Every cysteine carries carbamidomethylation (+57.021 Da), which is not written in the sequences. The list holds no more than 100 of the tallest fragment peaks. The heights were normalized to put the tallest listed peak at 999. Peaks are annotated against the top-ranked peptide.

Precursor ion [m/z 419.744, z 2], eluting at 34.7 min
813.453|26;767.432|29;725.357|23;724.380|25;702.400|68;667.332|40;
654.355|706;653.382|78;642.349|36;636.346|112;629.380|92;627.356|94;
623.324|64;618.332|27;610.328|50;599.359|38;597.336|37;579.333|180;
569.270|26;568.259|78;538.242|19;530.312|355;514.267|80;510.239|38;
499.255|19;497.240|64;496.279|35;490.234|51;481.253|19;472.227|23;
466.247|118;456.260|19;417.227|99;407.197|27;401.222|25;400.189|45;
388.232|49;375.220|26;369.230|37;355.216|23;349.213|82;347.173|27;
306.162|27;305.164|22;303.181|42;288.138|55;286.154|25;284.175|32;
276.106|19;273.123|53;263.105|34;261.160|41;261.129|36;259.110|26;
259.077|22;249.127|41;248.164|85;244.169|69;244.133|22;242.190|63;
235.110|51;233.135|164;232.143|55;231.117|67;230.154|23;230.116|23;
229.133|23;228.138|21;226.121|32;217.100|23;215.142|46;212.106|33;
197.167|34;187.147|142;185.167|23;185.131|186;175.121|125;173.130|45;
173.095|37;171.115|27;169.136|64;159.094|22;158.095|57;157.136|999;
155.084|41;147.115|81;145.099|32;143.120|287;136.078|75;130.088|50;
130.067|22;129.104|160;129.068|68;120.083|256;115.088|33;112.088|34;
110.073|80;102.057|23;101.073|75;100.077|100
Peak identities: 147.115 y1; 248.164 y2; 349.213 y3; 496.279 y4; 597.336 y5; 654.355 y6; 767.432 y7; 185.131 b2; 129.104 y1-H2O; 130.088 y1-NH3; 230.154 y2-H2O; 636.346 y6-H2O; 375.220 y7-H2O++; 157.136 a2; 407.197 internal GTFT; 120.083 F immonium
Suggested sequence: AIGTFTTK (very strong, 99%)
Elemental formula: C38H63N9O12 | Cleavages seen: 7 of 7 | Organism: Carnobacterium maltaromaticum
Further peaks fit a co-eluting peptide: AGATAAAVWTAHK/3 at m/z 418.90, with 129.068 b2; 284.175 y2; 355.216 y3; 456.260 y4; 514.267 b7; 642.349 y5

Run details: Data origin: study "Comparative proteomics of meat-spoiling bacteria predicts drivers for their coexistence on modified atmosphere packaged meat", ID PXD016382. Sample details: material: bacterial cells; medium: meat simulation medium; time: exponential growth phase. Cleaved with trypsin. The mass spectrometer used was Q Exactive HF-X, with HCD as the fragmentation method.